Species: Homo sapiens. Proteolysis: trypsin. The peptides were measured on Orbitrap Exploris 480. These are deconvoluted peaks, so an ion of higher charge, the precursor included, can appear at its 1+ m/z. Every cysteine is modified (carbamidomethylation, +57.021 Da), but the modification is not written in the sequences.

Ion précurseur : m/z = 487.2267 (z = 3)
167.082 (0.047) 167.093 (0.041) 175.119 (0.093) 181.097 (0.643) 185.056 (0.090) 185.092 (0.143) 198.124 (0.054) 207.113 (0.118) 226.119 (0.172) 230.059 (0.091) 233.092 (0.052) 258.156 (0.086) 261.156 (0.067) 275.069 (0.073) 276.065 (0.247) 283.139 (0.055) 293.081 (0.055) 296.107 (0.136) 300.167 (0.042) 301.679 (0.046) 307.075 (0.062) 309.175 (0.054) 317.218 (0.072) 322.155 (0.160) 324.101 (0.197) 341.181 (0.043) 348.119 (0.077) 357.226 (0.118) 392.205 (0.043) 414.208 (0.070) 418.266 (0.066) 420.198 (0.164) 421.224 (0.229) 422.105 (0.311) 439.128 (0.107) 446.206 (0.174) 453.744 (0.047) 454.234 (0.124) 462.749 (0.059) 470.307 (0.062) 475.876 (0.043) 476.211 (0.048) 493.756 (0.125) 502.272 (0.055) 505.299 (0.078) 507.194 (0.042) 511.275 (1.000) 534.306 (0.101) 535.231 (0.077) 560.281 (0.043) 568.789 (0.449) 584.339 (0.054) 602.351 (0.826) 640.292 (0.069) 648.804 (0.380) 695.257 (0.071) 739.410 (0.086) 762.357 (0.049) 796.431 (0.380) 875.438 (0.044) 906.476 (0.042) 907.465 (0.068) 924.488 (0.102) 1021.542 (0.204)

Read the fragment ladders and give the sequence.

Precursor at m/z 487.2267 and 3+, hence neutral mass 1458.658 Da.

y series read C-terminus first; origin at water plus a proton (19.018):
y ion 317.218: +298.200 = a gap, left open
y ion 418.266: +101.048 = T
y ion 505.299: +87.033 = S
y ion 602.351: +97.052 = P
y ion 739.410: +137.059 = H
y ion 796.431: +57.021 = G
y ion 924.488: +128.057 = Q
y ion 1021.542: +97.054 = P
From the final y ion to the full peptide (MH+): 438.12 = a gap, left open

b series, read from the N-terminus, starting from a proton (1.007):
b2 324.101: +323.094 = a gap that could be C(+57.02) + Y
b3 439.128: +115.027 = D

From these steps alone: <gap 323.094>DPQGHPST<gap 298.200>.

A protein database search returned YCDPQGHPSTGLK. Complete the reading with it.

The gap of 323.094 is YC(cam), calculated 323.094.
The gap of 298.200 is GLK, calculated 298.200.
Calculated mass 1458.656 Da; observed 1458.658 Da.

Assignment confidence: secure, 99%
Explained peaks: int PS-H2O = 167.082, int PS = 185.092, int PQ-CO = 198.124, int PQ = 226.119, int CD = 276.065, int PQG = 283.139, a2+ = 296.107, y6++ = 301.679, y3+ = 317.218, b2+ = 324.101, y4+ = 418.266, int PQGH = 420.198, b3+ = 439.128, y9-H2O++ = 453.744, y9-NH3++ = 454.234, y9++ = 462.749, y10-H2O++ = 502.272, y5+ = 505.299, y10++ = 511.275, y11-NH3++ = 560.281, y11++ = 568.789, y6-H2O+ = 584.339, y6+ = 602.351, y12-NH3++ = 640.292, y12++ = 648.804, y7+ = 739.410, y8+ = 796.431, y9-H2O+ = 906.476, y9-NH3+ = 907.465, y9+ = 924.488, y10+ = 1021.542